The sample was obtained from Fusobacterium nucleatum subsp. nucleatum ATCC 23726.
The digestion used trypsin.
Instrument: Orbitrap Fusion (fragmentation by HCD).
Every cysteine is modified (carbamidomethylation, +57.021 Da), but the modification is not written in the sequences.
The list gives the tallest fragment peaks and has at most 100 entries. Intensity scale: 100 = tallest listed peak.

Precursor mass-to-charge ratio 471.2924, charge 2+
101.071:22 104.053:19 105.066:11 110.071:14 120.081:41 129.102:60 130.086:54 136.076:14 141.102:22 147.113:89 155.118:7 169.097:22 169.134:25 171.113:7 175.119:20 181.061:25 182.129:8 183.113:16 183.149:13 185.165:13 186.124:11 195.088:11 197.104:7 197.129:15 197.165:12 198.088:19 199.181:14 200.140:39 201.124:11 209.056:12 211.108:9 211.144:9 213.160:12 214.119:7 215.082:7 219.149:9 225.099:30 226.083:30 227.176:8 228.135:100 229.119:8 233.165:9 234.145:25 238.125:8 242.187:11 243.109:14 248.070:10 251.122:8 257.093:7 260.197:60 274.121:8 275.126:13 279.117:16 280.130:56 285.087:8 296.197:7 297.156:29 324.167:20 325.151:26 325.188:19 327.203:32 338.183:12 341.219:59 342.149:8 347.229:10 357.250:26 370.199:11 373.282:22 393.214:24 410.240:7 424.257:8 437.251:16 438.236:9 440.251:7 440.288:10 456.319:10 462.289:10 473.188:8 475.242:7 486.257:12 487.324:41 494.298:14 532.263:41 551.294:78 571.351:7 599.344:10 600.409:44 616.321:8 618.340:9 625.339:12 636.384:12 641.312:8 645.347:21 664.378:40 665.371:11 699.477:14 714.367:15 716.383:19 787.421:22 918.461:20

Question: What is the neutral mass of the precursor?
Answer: 940.570 Da, which is the difference m/z − 1.00728 multiplied by 2.

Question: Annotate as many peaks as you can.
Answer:
ion	m/z
y1 +K	147.113
y2 +I	260.197
y3 +L	373.282
y4 +N	487.324
y5 +L	600.409
y6 +V	699.477
b2 +QN	243.109
y1-H2O	129.102
y1-NH3	130.086
y2-H2O	242.187
b2-H2O	225.099
b2-NH3	226.083
b3-H2O	324.167
b3-NH3	325.151
b4-H2O	437.251
b4-NH3	438.236
b5-H2O	551.294
b6-H2O	664.378
a1	101.071
p-H2O(2+)	462.289
int. NVL	327.203
int. LNL	341.219
int. VLNL	440.288

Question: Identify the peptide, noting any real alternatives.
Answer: QNVLNLIK
Confidence: 99%

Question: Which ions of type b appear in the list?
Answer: b2.

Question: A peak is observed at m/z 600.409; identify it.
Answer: The ion y5 accounts for m/z 600.409: the last 5 residues (LNLIK), charge 1+.

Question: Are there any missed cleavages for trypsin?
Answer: Missed sites: 0.